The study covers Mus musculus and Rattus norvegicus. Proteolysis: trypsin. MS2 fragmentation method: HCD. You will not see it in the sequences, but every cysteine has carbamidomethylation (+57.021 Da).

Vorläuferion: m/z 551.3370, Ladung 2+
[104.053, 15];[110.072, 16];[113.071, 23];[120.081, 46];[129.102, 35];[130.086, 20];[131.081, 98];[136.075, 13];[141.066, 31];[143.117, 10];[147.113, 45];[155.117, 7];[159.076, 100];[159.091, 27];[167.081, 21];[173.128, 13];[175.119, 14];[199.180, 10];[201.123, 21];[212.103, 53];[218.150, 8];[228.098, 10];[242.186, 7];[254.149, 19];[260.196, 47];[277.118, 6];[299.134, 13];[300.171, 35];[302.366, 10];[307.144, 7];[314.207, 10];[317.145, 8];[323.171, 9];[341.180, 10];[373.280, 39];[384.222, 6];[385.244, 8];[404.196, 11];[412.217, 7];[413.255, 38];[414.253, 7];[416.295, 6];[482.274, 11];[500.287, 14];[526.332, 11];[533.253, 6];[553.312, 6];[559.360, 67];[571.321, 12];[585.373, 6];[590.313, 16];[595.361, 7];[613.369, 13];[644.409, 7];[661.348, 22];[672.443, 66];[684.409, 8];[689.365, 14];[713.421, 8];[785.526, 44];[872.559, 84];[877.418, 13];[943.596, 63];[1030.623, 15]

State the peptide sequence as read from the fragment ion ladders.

With a charge of 2+, the precursor at m/z 551.3370 amounts to 1100.659 Da as a neutral molecule.

y fragments, read from the C-terminus, starting with one water and one proton (19.018):
y1 147.113: +128.095 = K
y2 260.196: +113.083 = L/I
y3 373.280: +113.084 = L/I
y4 559.360: +186.080 = W
y5 672.443: +113.083 = L/I
y6 785.526: +113.083 = L/I
y7 872.559: +87.033 = S
y8 943.596: +71.037 = A
y9 1030.623: +87.027 = S
Delta mass, final y ion to intact peptide (MH+): 71.04 = A

For the b series, read from the N-terminus and start from a proton (1.007):
b2 159.076: +158.069 = a gap consistent with A + S, or G + T
b4 317.145: +158.069 = a gap consistent with A + S, or G + T

The matched peptide is ASASLLWLLK, calculated mass 1100.659 Da. The steps do not tell L from I, so the letters chosen there are not shown by the ladders.

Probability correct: 99%
Marked peaks: 147.113 -> y1; 260.196 -> y2; 373.280 -> y3; 559.360 -> y4; 672.443 -> y5; 785.526 -> y6; 872.559 -> y7; 943.596 -> y8; 1030.623 -> y9; 159.076 -> b2; 317.145 -> b4; 129.102 -> y1-H2O; 130.086 -> y1-NH3; 242.186 -> y2-H2O; 141.066 -> b2-H2O; 212.103 -> b3-H2O; 299.134 -> b4-H2O; 412.217 -> b5-H2O; 131.081 -> a2; 173.128 -> SL-CO internal; 201.123 -> SL internal; 300.171 -> LW internal; 314.207 -> SLL internal; 385.244 -> ASLL internal; 413.255 -> LLW internal; 500.287 -> SLLW internal; 526.332 -> LLWL internal; 159.091 -> imm(W); 414.253 -> LLW internal iso1